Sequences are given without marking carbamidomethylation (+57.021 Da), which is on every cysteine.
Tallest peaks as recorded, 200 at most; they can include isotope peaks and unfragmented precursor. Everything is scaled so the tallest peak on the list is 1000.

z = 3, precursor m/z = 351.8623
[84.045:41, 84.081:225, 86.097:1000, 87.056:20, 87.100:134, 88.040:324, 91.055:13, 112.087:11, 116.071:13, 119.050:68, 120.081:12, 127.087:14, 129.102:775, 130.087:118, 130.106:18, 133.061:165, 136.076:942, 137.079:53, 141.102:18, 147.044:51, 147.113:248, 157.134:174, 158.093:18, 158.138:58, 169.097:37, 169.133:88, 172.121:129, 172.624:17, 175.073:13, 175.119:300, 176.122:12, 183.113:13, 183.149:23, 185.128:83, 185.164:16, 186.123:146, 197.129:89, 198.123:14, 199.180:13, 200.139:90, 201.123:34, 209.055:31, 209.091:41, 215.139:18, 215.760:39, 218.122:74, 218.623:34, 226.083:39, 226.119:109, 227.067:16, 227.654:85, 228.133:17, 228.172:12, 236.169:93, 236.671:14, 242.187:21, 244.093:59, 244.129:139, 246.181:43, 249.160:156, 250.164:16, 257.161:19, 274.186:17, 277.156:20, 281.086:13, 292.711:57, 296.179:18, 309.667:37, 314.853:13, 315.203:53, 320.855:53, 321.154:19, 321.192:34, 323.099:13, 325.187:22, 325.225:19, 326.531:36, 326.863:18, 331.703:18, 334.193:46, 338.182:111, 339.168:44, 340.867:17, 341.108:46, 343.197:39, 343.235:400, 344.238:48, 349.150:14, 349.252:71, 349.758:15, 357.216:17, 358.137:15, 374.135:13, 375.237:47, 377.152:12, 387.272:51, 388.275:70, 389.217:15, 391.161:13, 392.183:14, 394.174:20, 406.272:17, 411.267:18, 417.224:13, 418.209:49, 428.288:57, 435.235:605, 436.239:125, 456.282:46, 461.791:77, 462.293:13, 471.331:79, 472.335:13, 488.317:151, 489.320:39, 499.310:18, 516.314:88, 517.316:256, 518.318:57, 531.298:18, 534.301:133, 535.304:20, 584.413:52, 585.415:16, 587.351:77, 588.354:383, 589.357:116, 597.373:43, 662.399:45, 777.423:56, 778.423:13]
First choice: YLDKVPYR
Match probability: 0.99
PTMs: none; Elemental formula: C50H76N12O13; Calculated mass: 1052.5655 Da; Mass error: -0.4 ppm; Matched intensity: 43%; Backbone bonds with an ion: 6 of 7; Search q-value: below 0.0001; Protein: Transketolase (TK) (tktB, Q0RP63); Precursor neutral mass: 1052.565 Da
Fragment annotation: 84.081: immonium K-17 | 86.097: immonium L/I | 87.100: immonium L/I 13C | 88.040: immonium D | 112.087: immonium R-17 | 136.076: immonium Y | 137.079: immonium Y 13C | 158.093: y1-17 | 175.119: y1 | 176.122: y1 13C | 218.122: y3^2+ | 218.623: y3^2+ 13C | 249.160: a2 | 250.164: a2 13C | 277.156: b2 | 321.154: y2-17 | 325.225: int. KVP | 331.703: y5^2+ | 338.182: y2 | 343.197: int. DKV | 357.216: int. LDK | 389.217: y6^2+ | 392.183: b3 | 417.224: y3-18 | 418.209: y3-17 | 435.235: y3 | 436.239: y3 13C | 456.282: int. LDKV | 534.301: y4 | 535.304: y4 13C | 662.399: y5 | 777.423: y6 | 778.423: y6 13C

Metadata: The sample under study is from Frankia alni ACN14a. The sample: strain: ACN14a. Proteins were digested with trypsin. Instrument | Q Exactive.